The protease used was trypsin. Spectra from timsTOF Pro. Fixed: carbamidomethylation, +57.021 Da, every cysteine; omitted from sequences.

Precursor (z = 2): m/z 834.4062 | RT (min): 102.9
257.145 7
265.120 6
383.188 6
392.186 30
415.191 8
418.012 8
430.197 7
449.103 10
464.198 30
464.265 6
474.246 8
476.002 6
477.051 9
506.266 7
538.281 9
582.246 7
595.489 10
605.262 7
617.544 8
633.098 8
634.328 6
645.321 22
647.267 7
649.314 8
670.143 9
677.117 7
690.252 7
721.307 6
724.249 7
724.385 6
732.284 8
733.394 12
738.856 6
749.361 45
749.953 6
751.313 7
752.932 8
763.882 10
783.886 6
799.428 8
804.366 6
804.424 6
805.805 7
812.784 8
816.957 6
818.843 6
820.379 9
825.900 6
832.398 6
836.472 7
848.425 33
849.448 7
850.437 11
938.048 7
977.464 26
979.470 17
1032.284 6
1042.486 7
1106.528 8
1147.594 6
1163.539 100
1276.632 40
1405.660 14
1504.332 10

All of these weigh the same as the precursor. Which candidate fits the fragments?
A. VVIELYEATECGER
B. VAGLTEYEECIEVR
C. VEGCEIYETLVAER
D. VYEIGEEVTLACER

D, sequence VYEIGEEVTLACER.

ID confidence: 99%
Ions assigned:
- b3, 392.186
- y3, 464.198
- y6, 749.361
- b7, 820.379
- precursor-NH3++, 825.900
- y7, 848.425
- y8, 977.464
- y9, 1106.528
- y10, 1163.539
- y11, 1276.632
- y12, 1405.660